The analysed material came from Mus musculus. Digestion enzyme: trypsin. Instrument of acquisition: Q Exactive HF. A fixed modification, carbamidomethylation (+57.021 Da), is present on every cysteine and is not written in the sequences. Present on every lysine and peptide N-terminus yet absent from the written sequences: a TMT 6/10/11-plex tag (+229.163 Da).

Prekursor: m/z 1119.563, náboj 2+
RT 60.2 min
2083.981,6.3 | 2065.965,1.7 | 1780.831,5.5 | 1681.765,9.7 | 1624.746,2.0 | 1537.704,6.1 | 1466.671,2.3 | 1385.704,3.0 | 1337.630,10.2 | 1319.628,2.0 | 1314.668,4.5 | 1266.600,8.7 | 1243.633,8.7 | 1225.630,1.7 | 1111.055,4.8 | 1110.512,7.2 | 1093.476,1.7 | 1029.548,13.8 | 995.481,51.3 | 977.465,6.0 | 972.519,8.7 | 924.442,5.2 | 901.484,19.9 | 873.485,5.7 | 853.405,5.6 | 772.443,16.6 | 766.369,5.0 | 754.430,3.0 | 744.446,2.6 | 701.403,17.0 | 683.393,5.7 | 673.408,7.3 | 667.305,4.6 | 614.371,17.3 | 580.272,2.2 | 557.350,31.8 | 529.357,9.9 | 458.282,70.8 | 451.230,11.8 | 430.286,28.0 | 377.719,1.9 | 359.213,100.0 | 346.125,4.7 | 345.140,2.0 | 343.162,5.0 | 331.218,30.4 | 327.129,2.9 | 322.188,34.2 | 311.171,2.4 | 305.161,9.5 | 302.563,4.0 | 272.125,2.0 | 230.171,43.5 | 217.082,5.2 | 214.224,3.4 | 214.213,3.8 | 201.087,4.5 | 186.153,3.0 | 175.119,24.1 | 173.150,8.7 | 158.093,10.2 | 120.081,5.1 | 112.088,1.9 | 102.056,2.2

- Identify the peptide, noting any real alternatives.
  EVVGSAEAGVDAASVSEEFR - 0.99

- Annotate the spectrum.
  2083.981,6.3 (n/a) | 2065.965,1.7 (n/a) | 1780.831,5.5 (y18) | 1681.765,9.7 (y17) | 1624.746,2.0 (y16) | 1537.704,6.1 (y15) | 1466.671,2.3 (y14) | 1385.704,3.0 (b13) | 1337.630,10.2 (y13) | 1319.628,2.0 (y13-18) | 1314.668,4.5 (b12) | 1266.600,8.7 (y12) | 1243.633,8.7 (b11) | 1225.630,1.7 (b11-18) | 1111.055,4.8 (precursor-17^2+) | 1110.512,7.2 (y10) | 1093.476,1.7 (y10-17) | 1029.548,13.8 (b9) | 995.481,51.3 (y9) | 977.465,6.0 (y9-18) | 972.519,8.7 (b8) | 924.442,5.2 (y8) | 901.484,19.9 (b7) | 873.485,5.7 (a7) | 853.405,5.6 (y7) | 772.443,16.6 (b6) | 766.369,5.0 (y6) | 754.430,3.0 (b6-18) | 744.446,2.6 (a6) | 701.403,17.0 (b5) | 683.393,5.7 (b5-18) | 673.408,7.3 (a5) | 667.305,4.6 (y5) | 614.371,17.3 (b4) | 580.272,2.2 (y4) | 557.350,31.8 (b3) | 529.357,9.9 (a3) | 458.282,70.8 (b2) | 451.230,11.8 (y3) | 430.286,28.0 (a2) | 377.719,1.9 (n/a) | 359.213,100.0 (b1) | 346.125,4.7 (int. SEE) | 345.140,2.0 (int. GSAE) | 343.162,5.0 (int. AGVD) | 331.218,30.4 (a1) | 327.129,2.9 (n/a) | 322.188,34.2 (y2) | 311.171,2.4 (n/a) | 305.161,9.5 (y2-17) | 302.563,4.0 (n/a) | 272.125,2.0 (int. AEA) | 230.171,43.5 (cleaved tag) | 217.082,5.2 (int. SE) | 214.224,3.4 (n/a) | 214.213,3.8 (n/a) | 201.087,4.5 (int. AE) | 186.153,3.0 (n/a) | 175.119,24.1 (y1) | 173.150,8.7 (n/a) | 158.093,10.2 (y1-17) | 120.081,5.1 (immonium F) | 112.088,1.9 (immonium R-17) | 102.056,2.2 (immonium E)

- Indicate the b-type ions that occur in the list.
  b1, b2, b3, b4, b5, b6, b7, b8, b9, b11, b12 and b13.